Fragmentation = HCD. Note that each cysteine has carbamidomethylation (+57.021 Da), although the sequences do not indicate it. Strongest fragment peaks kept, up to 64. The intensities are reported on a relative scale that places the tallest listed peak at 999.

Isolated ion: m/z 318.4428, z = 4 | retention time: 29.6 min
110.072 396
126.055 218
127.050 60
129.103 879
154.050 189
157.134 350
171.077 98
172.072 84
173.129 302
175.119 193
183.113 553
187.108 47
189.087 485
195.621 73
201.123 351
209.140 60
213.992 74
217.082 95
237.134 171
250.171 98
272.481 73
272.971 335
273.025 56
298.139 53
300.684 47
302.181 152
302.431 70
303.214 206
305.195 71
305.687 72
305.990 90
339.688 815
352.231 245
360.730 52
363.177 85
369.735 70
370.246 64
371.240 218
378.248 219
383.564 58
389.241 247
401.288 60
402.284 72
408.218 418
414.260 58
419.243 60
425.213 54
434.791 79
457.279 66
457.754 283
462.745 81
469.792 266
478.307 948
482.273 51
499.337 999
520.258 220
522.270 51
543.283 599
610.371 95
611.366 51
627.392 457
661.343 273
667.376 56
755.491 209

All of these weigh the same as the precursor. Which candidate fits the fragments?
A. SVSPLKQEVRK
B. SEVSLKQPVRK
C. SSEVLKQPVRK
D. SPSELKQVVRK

Choose B, SEVSLKQPVRK. Matched b and y ion counts: 3 for A, 11 for B, 8 for C and 2 for D.

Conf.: 99%
Fragment matches: [(303.214, "y2"), (402.284, "y3"), (499.337, "y4"), (250.171, "y4 2+"), (627.392, "y5"), (755.491, "y6"), (378.248, "y6 2+"), (434.791, "y7 2+"), (478.307, "y8 2+"), (352.231, "y9 3+"), (217.082, "b2"), (129.103, "y1-H2O"), (610.371, "y5-NH3"), (305.687, "y5-NH3 2+"), (369.735, "y6-NH3 2+"), (469.792, "y8-NH3 2+"), (298.139, "b3-H2O"), (189.087, "a2"), (370.246, "int(LKQ)"), (457.279, "int(SLKQ)")]